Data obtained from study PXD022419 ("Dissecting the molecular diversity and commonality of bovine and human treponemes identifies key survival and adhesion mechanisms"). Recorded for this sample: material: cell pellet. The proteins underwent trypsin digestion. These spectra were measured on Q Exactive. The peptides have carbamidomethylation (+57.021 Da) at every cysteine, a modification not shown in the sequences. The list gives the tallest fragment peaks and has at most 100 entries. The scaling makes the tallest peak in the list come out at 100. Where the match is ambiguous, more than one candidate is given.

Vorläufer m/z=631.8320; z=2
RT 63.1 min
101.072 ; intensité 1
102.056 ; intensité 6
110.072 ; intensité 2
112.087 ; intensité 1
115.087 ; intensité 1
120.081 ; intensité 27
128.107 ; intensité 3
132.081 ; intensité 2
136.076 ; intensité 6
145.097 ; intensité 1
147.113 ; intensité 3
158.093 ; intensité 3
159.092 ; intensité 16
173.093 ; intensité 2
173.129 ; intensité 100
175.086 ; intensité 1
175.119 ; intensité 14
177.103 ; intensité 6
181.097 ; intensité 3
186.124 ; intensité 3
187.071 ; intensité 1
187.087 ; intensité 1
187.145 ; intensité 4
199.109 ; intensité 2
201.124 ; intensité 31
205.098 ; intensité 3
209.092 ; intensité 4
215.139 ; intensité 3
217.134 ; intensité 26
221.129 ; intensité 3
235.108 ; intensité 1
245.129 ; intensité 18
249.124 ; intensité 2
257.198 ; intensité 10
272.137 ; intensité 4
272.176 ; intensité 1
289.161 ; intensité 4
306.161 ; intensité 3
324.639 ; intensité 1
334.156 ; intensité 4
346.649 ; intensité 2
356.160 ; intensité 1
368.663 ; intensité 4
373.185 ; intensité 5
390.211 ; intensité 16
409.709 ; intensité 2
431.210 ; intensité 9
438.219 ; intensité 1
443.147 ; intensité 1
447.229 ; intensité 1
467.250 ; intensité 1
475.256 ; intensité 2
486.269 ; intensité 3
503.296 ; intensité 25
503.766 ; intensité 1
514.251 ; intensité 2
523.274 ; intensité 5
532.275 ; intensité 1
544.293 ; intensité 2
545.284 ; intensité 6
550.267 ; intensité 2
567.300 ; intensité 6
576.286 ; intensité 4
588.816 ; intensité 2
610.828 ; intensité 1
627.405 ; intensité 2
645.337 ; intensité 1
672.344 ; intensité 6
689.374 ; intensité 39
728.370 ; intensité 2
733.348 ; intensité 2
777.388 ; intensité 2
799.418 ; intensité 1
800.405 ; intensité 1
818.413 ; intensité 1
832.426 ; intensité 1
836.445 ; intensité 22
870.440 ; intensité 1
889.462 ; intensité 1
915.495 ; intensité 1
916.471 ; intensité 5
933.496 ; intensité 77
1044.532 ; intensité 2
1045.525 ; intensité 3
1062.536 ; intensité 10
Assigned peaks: 102.056 = imm E, 112.087 = imm R-17, 120.081 = imm F, 158.093 = y1-17, 159.092 = imm W, 173.129 = a2, 175.119 = y1, 187.145 = int(LT-28), 201.124 = b2, 215.139 = int(LT), 217.134 = int(PF-28), 245.129 = int(PF), 272.137 = y2-17, 289.161 = y2, 306.161 = int(FW-28), 334.156 = int(FW), 373.185 = y3-17, 390.211 = y3, 431.210 = int(PFW), 467.250 = y7^2+, 486.269 = y4-17, 503.296 = y4, 544.293 = int(PFWL), 645.337 = int(PFWLT), 672.344 = y5-17, 689.374 = y5, 836.445 = y6, 915.495 = y7-18, 916.471 = y7-17, 933.496 = y7, 1044.532 = y8-18, 1045.525 = y8-17, 1062.536 = y8
First choice: SLEPFWLTNR
Conf.: 99%
Other possibilities: none
Mods: none; Chemical formula: C59H87N15O16; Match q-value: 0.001; Measured neutral mass: 1261.649 Da; Residues the ladder does not order: S1-L2